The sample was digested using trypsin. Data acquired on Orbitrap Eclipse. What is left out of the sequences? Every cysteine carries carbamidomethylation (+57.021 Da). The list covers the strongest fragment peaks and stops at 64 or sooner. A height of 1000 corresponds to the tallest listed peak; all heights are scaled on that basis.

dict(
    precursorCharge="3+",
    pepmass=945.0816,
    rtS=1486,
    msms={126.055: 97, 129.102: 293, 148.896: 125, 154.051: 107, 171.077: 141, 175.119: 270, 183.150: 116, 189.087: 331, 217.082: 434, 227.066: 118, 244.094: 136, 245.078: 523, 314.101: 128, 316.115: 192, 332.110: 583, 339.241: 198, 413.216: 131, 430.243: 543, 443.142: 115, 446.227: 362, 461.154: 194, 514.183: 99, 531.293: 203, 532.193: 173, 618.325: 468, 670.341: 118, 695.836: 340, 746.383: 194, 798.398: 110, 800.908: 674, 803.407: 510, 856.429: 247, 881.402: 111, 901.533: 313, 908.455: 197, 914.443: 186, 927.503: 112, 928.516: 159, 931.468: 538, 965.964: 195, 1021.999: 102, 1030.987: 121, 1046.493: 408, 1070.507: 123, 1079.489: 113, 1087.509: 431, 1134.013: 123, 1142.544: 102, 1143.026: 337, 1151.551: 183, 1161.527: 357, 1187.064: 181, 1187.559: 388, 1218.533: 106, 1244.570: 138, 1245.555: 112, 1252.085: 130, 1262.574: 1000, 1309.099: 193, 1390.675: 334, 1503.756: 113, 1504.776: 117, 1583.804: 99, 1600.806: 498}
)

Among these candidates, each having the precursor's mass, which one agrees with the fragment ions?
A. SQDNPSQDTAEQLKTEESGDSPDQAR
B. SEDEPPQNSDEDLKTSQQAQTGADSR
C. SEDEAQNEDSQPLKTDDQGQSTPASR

Candidate C. Compare the matched b and y ions: 2 for A, 7 for B and 25 for C.

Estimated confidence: 99%
Ion assignments: 175.119 [y1] | 189.087 [a2] | 217.082 [b2] | 227.066 [int. ED-H2O] | 244.094 [int. NE] | 245.078 [int. ED] | 314.101 [b3-H2O] | 316.115 [int. DEA] | 332.110 [b3] | 339.241 [int. PLK] | 413.216 [y4-NH3] | 430.243 [y4] | 443.142 [b4-H2O] | 461.154 [b4] | 514.183 [b5-H2O] | 531.293 [y5] | 532.193 [b5] | 618.325 [y6] | 670.341 [int. PLKTDD] | 695.836 [y13²⁺] | 746.383 [y7] | 800.908 [y15²⁺] | 803.407 [y8] | 856.429 [y16-NH3²⁺] | 908.455 [y17²⁺] | 914.443 [y9-NH3] | 931.468 [y9] | 965.964 [y18²⁺] | 1046.493 [y10] | 1087.509 [y20²⁺] | 1142.544 [y21-H2O²⁺] | 1143.026 [y21-NH3²⁺] | 1151.551 [y21²⁺] | 1161.527 [y11] | 1187.064 [y22²⁺] | 1187.559 [y22²⁺ 13C] | 1244.570 [y12-H2O] | 1245.555 [y12-NH3] | 1262.574 [y12] | 1309.099 [y24²⁺] | 1390.675 [y13] | 1503.756 [y14] | 1600.806 [y15]